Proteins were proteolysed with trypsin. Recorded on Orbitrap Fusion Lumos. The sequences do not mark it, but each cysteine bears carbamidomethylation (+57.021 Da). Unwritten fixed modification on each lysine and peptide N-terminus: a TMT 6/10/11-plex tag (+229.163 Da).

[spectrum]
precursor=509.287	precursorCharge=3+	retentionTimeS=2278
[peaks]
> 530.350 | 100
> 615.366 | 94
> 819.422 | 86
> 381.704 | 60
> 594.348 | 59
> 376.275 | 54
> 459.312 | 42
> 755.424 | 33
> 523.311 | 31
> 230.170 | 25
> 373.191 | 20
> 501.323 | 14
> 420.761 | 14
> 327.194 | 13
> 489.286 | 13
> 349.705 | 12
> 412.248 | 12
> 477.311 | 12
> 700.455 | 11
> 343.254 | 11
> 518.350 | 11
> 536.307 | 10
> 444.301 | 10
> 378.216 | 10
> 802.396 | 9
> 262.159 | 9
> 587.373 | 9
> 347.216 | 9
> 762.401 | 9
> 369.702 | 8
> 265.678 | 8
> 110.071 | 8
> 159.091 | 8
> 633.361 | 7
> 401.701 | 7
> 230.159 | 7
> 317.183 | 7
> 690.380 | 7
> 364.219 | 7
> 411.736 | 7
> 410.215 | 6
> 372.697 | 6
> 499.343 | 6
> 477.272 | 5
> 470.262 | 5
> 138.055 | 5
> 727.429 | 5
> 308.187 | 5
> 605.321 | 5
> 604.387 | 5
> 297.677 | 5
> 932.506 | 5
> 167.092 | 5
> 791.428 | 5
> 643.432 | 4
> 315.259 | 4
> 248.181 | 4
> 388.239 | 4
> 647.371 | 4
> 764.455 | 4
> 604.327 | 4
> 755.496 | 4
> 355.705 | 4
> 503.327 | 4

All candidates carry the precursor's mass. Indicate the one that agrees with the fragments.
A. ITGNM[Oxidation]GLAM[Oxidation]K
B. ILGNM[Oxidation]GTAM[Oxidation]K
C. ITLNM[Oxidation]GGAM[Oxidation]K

A, that is, ITGNM[Oxidation]GLAM[Oxidation]K. In terms of matched b and y ions, the counts are 13 for A, 7 for B and 8 for C.

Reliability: very strong
Marked peaks: y2-CH4SO 2+ at 230.159, intact tag at 230.170, y2 2+ at 262.159, y3-CH4SO 2+ at 265.678, y3 2+ at 297.677, a1 at 315.259, b1 at 343.254, y1 at 376.275, b2 at 444.301, y2-CH4SO at 459.312, b3 at 501.323, y2 at 523.311, y3-CH4SO at 530.350, a4 at 587.373, y3 at 594.348, b4 at 615.366, y4-CH4SO at 643.432, y5-CH4SO at 700.455, b6-CH4SO at 755.424, b5 at 762.401, y5 at 764.455, a6 at 791.428, b6-NH3 at 802.396, b6 at 819.422, b7 at 932.506